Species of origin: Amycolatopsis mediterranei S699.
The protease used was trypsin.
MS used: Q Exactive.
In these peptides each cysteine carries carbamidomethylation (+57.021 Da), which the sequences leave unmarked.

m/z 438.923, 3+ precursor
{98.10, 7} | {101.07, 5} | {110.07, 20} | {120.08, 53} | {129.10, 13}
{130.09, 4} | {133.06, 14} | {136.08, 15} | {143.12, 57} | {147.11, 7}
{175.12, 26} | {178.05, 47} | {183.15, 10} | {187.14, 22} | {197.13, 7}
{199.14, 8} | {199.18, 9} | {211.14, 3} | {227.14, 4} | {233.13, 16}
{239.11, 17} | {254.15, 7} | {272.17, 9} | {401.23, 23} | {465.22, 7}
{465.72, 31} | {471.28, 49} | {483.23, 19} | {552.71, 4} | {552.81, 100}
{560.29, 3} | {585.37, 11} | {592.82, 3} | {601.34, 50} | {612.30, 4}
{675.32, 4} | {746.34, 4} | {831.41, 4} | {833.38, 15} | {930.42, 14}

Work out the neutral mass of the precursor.
It comes to 1313.747 Da, via (m/z − 1.00728) × 3.

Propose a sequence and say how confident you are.
1. LPYAERPLTVR: 99%

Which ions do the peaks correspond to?
imm. Y = 136.08, y1 = 175.12, a2 = 183.15, b2 = 211.14, y10^3 = 401.23, y8^2 = 471.28, y9^2 = 552.81, y5 = 585.37, y10-NH3^2 = 592.82, y10^2 = 601.34